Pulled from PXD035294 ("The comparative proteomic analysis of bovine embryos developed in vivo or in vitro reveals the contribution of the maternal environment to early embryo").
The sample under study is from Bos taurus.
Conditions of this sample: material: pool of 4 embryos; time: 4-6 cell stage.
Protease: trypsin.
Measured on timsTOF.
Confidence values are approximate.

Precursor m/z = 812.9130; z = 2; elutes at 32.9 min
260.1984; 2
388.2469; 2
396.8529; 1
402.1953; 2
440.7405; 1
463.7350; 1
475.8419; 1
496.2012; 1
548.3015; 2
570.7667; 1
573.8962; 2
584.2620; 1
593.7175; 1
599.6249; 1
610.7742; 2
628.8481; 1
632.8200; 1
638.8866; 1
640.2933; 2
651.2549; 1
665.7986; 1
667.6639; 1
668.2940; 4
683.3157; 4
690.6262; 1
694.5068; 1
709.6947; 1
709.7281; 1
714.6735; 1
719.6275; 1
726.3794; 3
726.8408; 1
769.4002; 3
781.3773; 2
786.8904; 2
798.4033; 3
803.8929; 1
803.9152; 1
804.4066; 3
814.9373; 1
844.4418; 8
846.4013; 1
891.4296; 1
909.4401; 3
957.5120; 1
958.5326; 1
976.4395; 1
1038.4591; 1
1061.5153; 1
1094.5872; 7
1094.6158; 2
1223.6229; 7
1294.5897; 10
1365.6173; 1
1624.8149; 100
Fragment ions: y2 +LK = 260.1984; y4 +GA = 388.2469; y8 = 844.4418; y9 +L = 957.5120; y10 +H = 1094.5872; y11 +E = 1223.6229; y14^2 +SQV = 769.4002; b4 = 402.1953; b6 +EH = 668.2940; b7 +L = 781.3773; b8 +Q = 909.4401; b12 = 1294.5897; b13 +A = 1365.6173; b13^2 = 683.3157; b6-NH3 = 651.2549; b8-H2O = 891.4296; b11-NH3^2 = 610.7742; prec-H2O^2 = 803.9152; prec-NH3^2 = 804.4066; prec = 1624.8149
Proposed sequence: SSQVEHLQQEAGALK
Estimated probability: 99%
Mods: none; Chemical formula: C68H113N21O25; Theoretical neutral mass: 1623.8216 Da; Precursor mass error: -6.3 ppm; Cleavages seen: 9 of 14; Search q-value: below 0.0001; Protein's organism: Bos taurus; Neutral mass: 1623.811 Da; Order not shown by the fragments: S2-V4, Q9-A11, L14-K15